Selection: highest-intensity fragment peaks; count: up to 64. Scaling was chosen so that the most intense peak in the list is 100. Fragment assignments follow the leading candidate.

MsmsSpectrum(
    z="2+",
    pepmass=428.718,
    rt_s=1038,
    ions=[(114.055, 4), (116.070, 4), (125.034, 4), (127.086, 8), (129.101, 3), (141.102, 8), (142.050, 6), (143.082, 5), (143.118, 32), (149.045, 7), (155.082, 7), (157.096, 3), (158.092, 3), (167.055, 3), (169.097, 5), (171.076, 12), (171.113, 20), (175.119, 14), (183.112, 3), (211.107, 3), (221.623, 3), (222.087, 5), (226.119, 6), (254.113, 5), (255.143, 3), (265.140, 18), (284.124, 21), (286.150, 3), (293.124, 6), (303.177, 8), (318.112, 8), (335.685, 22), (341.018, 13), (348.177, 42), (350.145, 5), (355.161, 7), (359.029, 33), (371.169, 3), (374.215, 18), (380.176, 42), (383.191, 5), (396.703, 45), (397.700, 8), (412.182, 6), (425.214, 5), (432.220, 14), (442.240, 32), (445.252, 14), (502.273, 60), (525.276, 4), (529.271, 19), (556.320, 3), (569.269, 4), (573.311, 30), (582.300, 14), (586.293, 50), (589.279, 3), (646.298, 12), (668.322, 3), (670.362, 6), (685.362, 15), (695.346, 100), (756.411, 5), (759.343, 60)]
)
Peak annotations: 158.092 [y1-NH3] | 175.119 [y1] | 226.119 [int(GPA)] | 284.124 [b3] | 286.150 [y3-NH3] | 303.177 [y3] | 335.685 [y8 2+] | 355.161 [b4] | 374.215 [y4] | 412.182 [b5] | 425.214 [int(PAGAAG)] | 445.252 [y5] | 502.273 [y6] | 573.311 [y7] | 670.362 [y8]
Match: [Formyl]-TGPAGAAGAR
Chance of being right: 90%
Modified residues: formylation on the N-terminus; Elemental formula: C34H57N13O13; Explained intensity: 24%; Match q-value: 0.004; From protein: Collagen alpha-1(II) chain (COL2A1, P02458); Protein positions: 335-344; Precursor neutral mass: 855.421 Da; Stretches of unproven order: T1-G2, G8-A9

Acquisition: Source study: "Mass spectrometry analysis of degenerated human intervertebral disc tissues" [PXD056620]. Origin (species): Homo sapiens. Sample conditions: material: intervertebral disc; clinical group: degenerative disc disease. Digestion enzyme: trypsin. Fragmentation by HCD; spectra measured on Q Exactive HF.